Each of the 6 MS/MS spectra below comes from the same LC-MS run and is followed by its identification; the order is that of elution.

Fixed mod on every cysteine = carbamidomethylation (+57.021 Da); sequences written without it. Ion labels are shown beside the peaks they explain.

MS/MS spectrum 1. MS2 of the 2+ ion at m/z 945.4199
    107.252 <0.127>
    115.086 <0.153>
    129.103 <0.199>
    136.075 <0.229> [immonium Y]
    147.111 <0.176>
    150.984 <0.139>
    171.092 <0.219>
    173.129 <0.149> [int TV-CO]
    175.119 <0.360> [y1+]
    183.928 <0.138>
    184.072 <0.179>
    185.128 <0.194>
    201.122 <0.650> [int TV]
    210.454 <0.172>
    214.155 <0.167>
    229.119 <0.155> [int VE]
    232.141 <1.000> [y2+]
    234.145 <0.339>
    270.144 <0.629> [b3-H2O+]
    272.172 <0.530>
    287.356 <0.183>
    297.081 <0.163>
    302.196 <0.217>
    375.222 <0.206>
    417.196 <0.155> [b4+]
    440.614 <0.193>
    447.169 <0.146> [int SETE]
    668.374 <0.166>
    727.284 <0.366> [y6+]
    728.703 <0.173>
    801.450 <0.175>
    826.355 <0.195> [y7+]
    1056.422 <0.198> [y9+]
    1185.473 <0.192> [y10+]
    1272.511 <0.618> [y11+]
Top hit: STVESLSETEVGCYDGR selected as M+1
How sure: very high
Molecular formula: C76H121N21O33S; Source protein: Kinesin-like protein (Pt-KIF5, B7FU15); Residues the ladder does not order: S1-E4, S5-L6, T9-E10, G12-D15

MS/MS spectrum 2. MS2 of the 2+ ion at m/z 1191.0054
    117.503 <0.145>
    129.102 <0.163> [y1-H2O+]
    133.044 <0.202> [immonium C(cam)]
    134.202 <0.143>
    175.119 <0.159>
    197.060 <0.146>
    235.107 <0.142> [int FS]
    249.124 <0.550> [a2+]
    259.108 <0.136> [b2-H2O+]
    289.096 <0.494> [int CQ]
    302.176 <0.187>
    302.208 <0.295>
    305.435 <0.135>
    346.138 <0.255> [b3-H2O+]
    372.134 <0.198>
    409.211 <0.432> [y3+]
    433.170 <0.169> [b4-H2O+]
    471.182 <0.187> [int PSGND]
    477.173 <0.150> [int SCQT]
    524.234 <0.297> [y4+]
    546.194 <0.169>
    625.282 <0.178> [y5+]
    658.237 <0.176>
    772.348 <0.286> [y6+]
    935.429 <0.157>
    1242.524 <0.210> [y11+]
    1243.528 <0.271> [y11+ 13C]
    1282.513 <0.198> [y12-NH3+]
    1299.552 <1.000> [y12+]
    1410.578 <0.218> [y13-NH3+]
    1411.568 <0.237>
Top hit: EFSSCQTLQGPSGNDFTDFDK selected as M+1
How sure: high
Molecular formula: C101H146N26O39S; Source protein: Uncharacterized protein (PTTT1_LOCUS47237, A0A8J9TLQ0); Residues the ladder does not order: E1-Q9, P11-D15, F19-K21

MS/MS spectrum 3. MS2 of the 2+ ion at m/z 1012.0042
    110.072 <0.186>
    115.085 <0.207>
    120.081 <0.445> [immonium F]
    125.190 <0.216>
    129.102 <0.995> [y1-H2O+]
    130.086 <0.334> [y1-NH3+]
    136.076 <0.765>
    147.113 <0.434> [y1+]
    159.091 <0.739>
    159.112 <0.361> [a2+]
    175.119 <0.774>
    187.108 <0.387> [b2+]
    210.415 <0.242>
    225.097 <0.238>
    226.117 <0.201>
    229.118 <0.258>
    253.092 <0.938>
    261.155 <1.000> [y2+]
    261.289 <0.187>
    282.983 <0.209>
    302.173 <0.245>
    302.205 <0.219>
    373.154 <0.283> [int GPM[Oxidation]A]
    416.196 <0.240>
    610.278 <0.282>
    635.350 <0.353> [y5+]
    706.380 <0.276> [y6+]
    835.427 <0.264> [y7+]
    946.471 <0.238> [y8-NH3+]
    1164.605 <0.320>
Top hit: SVVGPM[Oxidation]AAETVQEAFQVNK selected as M+2
How sure: high
Molecular formula: C87H141N23O30S; Source protein: Enoyl reductase (ER) domain-containing protein (PTTT1_LOCUS30140, A0A8J9X4U1); Residues the ladder does not order: S1-V2, V3-Q12, F15-V17

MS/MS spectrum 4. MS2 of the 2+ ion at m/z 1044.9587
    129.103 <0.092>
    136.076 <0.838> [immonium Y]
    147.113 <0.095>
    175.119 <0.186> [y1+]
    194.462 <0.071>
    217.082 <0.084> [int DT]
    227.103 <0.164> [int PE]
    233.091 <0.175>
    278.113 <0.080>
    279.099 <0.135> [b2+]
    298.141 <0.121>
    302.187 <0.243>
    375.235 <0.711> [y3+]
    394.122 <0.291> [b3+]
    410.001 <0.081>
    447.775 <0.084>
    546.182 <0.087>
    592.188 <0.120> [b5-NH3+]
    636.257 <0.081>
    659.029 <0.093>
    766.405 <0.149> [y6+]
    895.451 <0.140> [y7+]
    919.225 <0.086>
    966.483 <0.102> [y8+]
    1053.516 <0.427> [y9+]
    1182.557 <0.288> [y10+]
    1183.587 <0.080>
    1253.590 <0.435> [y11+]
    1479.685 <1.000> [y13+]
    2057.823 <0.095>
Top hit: YDDTNPEAESAEYIDSLR selected as M+1
How sure: very high
Molecular formula: C88H130N22O37; Source protein: glutamine--tRNA ligase (PTTT1_LOCUS11366, A0A8J9X1D8); Residues the ladder does not order: Y1-D2, T4-N5, P6-E7, Y13-D15, S16-L17

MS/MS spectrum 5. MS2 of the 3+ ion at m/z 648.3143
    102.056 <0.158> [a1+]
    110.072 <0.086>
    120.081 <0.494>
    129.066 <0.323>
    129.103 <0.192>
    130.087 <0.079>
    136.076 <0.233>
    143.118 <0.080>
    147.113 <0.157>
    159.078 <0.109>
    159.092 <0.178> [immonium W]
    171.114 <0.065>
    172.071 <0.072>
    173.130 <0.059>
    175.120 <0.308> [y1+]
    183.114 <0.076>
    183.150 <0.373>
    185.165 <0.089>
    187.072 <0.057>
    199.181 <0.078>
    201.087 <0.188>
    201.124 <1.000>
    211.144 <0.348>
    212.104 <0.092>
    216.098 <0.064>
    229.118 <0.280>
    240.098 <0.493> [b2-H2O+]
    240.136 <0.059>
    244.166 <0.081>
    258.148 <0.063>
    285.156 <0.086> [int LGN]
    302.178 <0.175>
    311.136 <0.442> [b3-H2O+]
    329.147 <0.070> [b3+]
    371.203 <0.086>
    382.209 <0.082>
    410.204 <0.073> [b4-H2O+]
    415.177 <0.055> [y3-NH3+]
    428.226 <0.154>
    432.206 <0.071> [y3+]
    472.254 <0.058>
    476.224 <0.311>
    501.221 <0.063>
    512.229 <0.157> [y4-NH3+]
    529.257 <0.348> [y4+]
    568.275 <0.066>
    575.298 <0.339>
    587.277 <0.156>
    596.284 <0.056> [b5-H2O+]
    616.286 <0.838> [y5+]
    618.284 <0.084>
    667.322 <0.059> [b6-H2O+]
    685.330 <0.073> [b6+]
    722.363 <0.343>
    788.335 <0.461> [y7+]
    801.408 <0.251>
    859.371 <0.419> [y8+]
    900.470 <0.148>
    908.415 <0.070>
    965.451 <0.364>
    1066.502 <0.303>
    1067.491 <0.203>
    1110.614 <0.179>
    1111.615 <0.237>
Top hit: EQAVWALGNIAGDSPPCR selected as M+2
How sure: high
Molecular formula: C83H129N25O27S; Source protein: Importin subunit alpha (PHATRDRAFT_29174, B7G5I4); Residues the ladder does not order: E1-A3, V4-A6, L7-I10, G12-D13, P16-C17

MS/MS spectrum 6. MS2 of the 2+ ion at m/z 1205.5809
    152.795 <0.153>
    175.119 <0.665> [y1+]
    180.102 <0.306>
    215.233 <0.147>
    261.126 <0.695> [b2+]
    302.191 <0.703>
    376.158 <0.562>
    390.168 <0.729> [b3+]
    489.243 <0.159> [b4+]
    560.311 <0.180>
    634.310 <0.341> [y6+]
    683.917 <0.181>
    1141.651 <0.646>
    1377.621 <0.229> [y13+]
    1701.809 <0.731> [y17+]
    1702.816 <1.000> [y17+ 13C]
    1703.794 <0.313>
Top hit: IM[Oxidation]EVFAPGAVVLQCGADSLSGDR selected as M+2
How sure: high
Molecular formula: C102H166N28O35S2; Source protein: Histone deacetylase (PHATRDRAFT_51026, B7G263); Residues the ladder does not order: I1-M2, F5-A6, P7-V10, V11-D17, S18-D22

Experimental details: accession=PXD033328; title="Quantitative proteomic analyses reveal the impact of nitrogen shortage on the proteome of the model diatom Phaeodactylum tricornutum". Sampled organism(s): Phaeodactylum tricornutum. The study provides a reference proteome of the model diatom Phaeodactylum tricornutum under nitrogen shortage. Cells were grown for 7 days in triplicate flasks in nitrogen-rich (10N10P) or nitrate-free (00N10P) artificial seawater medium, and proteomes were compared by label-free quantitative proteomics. Sample conditions: strain: Pt1 CCMP2561; material: cells; time: 7 days. Enzyme used for proteolysis: trypsin. Acquired on Q Exactive HF with HCD.